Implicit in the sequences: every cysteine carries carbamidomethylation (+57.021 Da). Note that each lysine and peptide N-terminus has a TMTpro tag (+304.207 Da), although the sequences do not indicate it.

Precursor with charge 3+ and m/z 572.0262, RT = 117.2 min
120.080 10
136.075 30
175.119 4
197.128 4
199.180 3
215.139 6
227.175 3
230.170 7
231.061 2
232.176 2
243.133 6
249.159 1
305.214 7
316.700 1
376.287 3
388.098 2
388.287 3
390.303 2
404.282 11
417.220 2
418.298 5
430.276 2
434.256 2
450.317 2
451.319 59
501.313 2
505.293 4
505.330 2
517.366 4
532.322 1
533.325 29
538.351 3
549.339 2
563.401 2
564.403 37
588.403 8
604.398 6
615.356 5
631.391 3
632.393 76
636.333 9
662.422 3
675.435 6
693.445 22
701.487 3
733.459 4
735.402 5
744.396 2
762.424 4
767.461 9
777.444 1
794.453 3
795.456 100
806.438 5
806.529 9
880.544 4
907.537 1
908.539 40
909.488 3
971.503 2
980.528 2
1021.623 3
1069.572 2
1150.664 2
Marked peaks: 136.075 Y immonium, 199.180 internal LL-CO, 215.139 internal LE-CO, 227.175 internal LL, 243.133 internal LE, 305.214 intact tag, 376.287 a1, 404.282 b1, 451.319 y1, 505.330 a2, 533.325 b2, 564.403 y2, 604.398 a3, 632.393 b3, 675.435 y3-H2O, 693.445 y3, 767.461 a4, 777.444 b4-H2O, 795.456 b4, 806.529 y4, 880.544 a5, 908.539 b5, 1021.623 b6, 1150.664 b7
Rank 1: VEVYLLELK (firm)
PTMs: only the fixed ones
Chemical formula: C69[13C]14H138N12[15N]4O21
Cleavages seen: 8 of 8
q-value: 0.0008
Organism: Mus musculus
Probably co-isolated: EAMVAFFNAAIAR [z=3] - 175.119 y1, 430.276 y4, 501.313 y5, 505.293 b2, 615.356 y6, 636.333 b3, 735.402 b4, 762.424 y7, 806.438 b5, 909.488 y8, 980.528 y9

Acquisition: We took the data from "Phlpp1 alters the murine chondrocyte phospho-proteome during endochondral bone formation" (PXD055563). This sample is of Mus musculus origin. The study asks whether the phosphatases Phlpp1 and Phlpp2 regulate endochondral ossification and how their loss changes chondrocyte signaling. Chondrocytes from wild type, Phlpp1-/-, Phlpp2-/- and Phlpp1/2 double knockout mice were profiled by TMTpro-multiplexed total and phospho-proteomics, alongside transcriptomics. Recorded for this sample: material: chondrocytes; extract: total protein (unenriched); fraction: 12. Proteolytic enzyme: trypsin. Instrument for these spectra: Orbitrap Fusion Lumos.